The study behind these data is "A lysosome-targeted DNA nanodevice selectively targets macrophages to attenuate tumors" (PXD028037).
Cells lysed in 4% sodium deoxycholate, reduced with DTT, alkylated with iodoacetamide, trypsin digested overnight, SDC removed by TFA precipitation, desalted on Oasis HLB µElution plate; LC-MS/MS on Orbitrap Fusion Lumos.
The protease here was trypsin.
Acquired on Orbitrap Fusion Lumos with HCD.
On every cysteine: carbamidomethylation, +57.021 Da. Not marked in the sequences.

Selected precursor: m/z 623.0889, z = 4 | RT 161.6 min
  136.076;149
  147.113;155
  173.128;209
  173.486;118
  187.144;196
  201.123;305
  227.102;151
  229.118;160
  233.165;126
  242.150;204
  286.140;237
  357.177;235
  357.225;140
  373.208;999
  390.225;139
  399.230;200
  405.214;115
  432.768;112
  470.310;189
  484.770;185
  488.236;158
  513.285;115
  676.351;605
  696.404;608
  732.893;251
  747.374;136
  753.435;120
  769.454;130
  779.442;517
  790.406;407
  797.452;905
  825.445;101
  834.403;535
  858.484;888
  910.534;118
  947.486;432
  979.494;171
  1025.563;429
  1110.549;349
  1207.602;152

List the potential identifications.
SIRLPETIDLGALYLSMKDPEK (0.99)

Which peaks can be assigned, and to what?
imm Y (136.08) | y1 (147.11) | a2 (173.13) | b2 (201.12) | internal PE (227.10) | internal ID (229.12) | internal LGA (242.15) | internal DLG (286.14) | internal DLGA (357.18) | b3 (357.23) | y3 (373.21) | b7-H2O^2 (390.23) | b7^2 (399.23) | internal GALY (405.21) | b4 (470.31) | y4 (488.24) | b9^2 (513.29) | y12^2 (676.35) | b6 (696.40) | y13^2 (732.89) | y6 (747.37) | a7 (769.45) | b7-H2O (779.44) | y14^2 (790.41) | b7 (797.45) | y7 (834.40) | b8 (910.53) | y8 (947.49) | b9 (1025.56) | y9 (1110.55)